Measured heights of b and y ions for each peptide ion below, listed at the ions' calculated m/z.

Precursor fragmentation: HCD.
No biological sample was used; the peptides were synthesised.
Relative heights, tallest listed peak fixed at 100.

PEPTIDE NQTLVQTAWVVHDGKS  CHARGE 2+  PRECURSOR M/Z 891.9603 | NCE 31
<peaks>
243.11 100 "b2"
543.25 70 "y5"
1326.68 46 "y12"
642.32 42 "y6"
344.16 41 "b3"
1227.61 37 "y11"
1099.55 36 "y10"
998.51 29 "y9"
927.47 26 "y8"
741.39 24 "y7"
457.24 20 "b4"
556.31 19 "b5"
1439.76 16 "y13"
406.19 15 "y4"
1540.81 14 "y14"
291.17 14 "y3"
770.91 10 "y14++"
839.44 9 "b15++"
684.37 4 "b6"
</peaks>

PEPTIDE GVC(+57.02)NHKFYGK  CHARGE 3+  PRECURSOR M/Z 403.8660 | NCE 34
<peaks>
527.25 100 "y8++"
204.13 93 "y2"
147.11 61 "y1"
514.27 54 "y4"
367.20 44 "y3"
157.10 26 "b2"
390.21 24 "y6++"
779.42 14 "y6"
447.24 14 "y7++"
642.36 14 "y5"
422.20 11 "b7++"
</peaks>

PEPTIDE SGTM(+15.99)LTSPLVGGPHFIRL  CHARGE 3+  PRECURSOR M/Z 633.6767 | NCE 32
<peaks>
603.36 100 "y11++"
896.51 92 "y8"
646.88 39 "y12++"
995.58 36 "y9"
697.40 31 "y13++"
498.29 27 "y9++"
839.49 20 "y7"
448.76 19 "y8++"
782.47 18 "y6"
1205.72 18 "y11"
753.94 18 "y14++"
393.14 14 "b4"
246.11 13 "b3"
548.36 13 "y4"
288.20 10 "y2"
1108.66 9 "y10"
401.29 8 "y3"
554.83 8 "y10++"
420.25 7 "y7++"
391.74 7 "y6++"
506.23 5 "b5"
685.41 4 "y5"
343.21 4 "y5++"
1292.75 4 "y12"
145.06 4 "b2"
1393.80 2 "y13"
827.46 1 "y15++"
694.31 1 "b7"
</peaks>

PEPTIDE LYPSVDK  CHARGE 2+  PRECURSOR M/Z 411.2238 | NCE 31
<peaks>
545.29 100 "y5"
273.15 25 "y5++"
147.11 22 "y1"
448.24 20 "y4"
262.14 18 "y2"
361.21 12 "y3"
277.15 11 "b2"
708.36 9 "y6"
675.33 5 "b6"
</peaks>